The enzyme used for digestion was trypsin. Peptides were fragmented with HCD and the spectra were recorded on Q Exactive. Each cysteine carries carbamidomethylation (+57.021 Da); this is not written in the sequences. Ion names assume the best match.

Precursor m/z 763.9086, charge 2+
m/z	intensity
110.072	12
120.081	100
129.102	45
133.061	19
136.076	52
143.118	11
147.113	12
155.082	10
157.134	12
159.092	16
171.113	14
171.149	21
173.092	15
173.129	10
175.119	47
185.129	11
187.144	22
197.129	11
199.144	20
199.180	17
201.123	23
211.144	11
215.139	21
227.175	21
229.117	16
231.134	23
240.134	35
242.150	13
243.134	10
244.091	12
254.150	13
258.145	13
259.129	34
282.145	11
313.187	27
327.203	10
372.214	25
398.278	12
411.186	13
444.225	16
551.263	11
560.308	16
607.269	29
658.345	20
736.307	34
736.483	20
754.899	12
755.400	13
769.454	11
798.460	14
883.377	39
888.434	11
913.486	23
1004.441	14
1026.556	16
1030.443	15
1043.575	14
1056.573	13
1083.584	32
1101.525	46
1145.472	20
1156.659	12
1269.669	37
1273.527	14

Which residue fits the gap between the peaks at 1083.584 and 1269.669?
The residue mass of tryptophan (W) is 186.079, which matches the gap of 186.085.

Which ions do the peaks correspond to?
y1 +R = 175.12, y6 = 798.46, y7 +D = 913.49, y8 +I = 1026.56, y9 +G = 1083.58, y10 +W = 1269.67, b2 +EK = 258.15, b3 +W = 444.23, b2-H2O = 240.13, precursor-H2O++ = 754.90, precursor-NH3++ = 755.40, immonium F = 120.08, immonium Y = 136.08, immonium W = 159.09

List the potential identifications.
EKWGIDFSYLLR - 99%

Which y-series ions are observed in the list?
y1, y6, y7, y8, y9 and y10.

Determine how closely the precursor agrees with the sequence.
The calculated m/z is 763.9037, so the error is +6.4 ppm.

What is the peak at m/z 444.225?
m/z 444.225 is b3: the first 3 residues (EKW), charge 1+.

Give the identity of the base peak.
m/z 120.081 is labelled immonium F, which refers to the immonium ion of phenylalanine.